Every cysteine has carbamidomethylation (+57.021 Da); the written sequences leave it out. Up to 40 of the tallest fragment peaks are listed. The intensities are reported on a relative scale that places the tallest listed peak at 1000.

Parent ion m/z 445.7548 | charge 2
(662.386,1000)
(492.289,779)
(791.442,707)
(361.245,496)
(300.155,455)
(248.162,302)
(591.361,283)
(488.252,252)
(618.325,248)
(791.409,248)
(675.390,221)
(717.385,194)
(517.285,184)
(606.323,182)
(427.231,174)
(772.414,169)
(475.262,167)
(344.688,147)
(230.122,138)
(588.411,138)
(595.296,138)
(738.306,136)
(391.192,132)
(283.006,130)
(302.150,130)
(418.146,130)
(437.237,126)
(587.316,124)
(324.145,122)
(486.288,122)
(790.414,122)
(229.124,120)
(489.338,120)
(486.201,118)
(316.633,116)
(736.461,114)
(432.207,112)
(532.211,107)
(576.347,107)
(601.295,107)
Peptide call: VEAVMITK
Posterior probability: 99%
Alternatives: none close
Calculated monoisotopic mass: 889.4943 Da | Error: +0.8 ppm | Intensity explained: 48% | Bond coverage: 6 of 7 | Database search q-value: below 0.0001 | Protein: Uncharacterized protein (BruAb1_1686, Q57BH9) | Protein's organism: Brucella abortus | Precursor neutral mass: 889.495 Da | Order not shown by the fragments: T7-K8
Explained peaks: y2 at 248.162, b3 at 300.155, y3 at 361.245, precursor-NH3^2 at 437.237, y4-NH3 at 475.262, y4 at 492.289, y5 at 591.361, y6 at 662.386, y7 at 791.442

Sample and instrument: This one is from Brucella abortus. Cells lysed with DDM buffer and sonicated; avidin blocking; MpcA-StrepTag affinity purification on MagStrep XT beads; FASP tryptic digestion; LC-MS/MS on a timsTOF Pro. Recorded for this sample: material: cell lysate; extract: Strep-tag affinity pull-down of MpcA (MagStrep XT beads). Protease used: trypsin. MS instrument: timsTOF Pro.